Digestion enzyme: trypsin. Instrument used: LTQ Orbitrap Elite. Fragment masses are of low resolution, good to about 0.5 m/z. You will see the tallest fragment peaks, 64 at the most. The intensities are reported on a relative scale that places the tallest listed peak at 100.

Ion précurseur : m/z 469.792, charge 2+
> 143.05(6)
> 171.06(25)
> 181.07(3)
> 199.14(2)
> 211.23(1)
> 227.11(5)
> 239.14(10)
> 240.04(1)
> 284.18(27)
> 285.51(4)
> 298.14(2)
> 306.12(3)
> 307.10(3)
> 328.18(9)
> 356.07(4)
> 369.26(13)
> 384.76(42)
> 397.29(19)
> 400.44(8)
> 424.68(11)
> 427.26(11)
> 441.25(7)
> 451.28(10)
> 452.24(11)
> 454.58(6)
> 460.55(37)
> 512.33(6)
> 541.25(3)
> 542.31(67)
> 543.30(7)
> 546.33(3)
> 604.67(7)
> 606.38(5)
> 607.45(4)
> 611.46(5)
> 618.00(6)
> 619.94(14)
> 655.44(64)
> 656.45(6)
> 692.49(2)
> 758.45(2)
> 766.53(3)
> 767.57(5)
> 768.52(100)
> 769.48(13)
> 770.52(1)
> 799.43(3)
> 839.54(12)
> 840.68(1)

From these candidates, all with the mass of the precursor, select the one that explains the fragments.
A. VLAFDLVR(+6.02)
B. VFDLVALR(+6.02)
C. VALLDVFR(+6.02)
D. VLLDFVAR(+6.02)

The answer is C, VALLDVFR(+6.02).

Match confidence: secure
Annotation:
- 143.05: a(2)
- 171.06: b(2)
- 181.07: y(1)
- 284.18: b(3)
- 328.18: y(2)
- 369.26: a(4)
- 384.76: y(6)^2+
- 397.29: b(4)
- 427.26: y(3)
- 460.55: precursor-H2O^2+
- 512.33: b(5)
- 542.31: y(4)
- 543.30: y(4) M+1
- 611.46: b(6)
- 655.44: y(5)
- 656.45: y(5) M+1
- 758.45: b(7)
- 768.52: y(6)
- 769.48: y(6) M+1
- 839.54: y(7)
- 840.68: y(7) M+1